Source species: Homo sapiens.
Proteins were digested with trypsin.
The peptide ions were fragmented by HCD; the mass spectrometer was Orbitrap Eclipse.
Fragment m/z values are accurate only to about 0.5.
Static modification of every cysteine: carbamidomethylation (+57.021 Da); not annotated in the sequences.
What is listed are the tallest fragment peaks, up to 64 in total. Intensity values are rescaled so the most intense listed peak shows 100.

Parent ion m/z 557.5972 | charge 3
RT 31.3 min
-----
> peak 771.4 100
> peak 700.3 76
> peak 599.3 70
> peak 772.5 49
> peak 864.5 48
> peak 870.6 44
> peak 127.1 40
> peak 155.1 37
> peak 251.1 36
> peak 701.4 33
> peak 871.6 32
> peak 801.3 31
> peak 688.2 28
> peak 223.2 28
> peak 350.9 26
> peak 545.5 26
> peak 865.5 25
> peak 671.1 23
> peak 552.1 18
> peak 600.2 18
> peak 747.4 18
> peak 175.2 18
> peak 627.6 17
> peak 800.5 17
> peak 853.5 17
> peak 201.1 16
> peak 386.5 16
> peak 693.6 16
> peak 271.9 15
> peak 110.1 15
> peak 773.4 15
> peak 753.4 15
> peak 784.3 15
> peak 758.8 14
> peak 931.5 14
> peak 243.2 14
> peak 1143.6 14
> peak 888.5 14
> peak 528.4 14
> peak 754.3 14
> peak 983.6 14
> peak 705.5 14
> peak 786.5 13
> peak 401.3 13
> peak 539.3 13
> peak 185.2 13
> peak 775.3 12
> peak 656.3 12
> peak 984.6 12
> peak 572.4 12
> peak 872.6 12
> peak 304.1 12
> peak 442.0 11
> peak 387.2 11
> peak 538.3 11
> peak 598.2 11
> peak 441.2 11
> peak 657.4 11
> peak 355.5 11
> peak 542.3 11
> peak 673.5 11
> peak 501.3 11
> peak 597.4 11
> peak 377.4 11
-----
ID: GPMNQCLVATGTHER
ID confidence: 99%
Formula: C67H111N23O23S2
Calculated monoisotopic mass: 1669.7665 Da
Explained intensity: 54%
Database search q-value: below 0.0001
From protein: Isoform 2 of Urokinase plasminogen activator surface receptor (PLAUR, Q03405-2)
Position in protein: 239-253
Organism: Homo sapiens
Ion assignments:
* 175.2 = y1
* 304.1 = y2
* 441.2 = y3
* 542.3 = y4
* 271.9 = y4 2+
* 599.3 = y5
* 700.3 = y6
* 350.9 = y6 2+
* 771.4 = y7
* 386.5 = y7 2+
* 870.6 = y8
* 983.6 = y9
* 1143.6 = y10
* 572.4 = y10 2+
* 693.6 = y12 2+
* 758.8 = y13 2+
* 155.1 = b2
* 688.2 = b6
* 801.3 = b7
* 401.3 = b7 2+
* 853.5 = y8-NH3
* 127.1 = a2
* 110.1 = imm(H)
* 600.2 = y5 iso1
* 701.4 = y6 iso1
* 772.5 = y7 iso1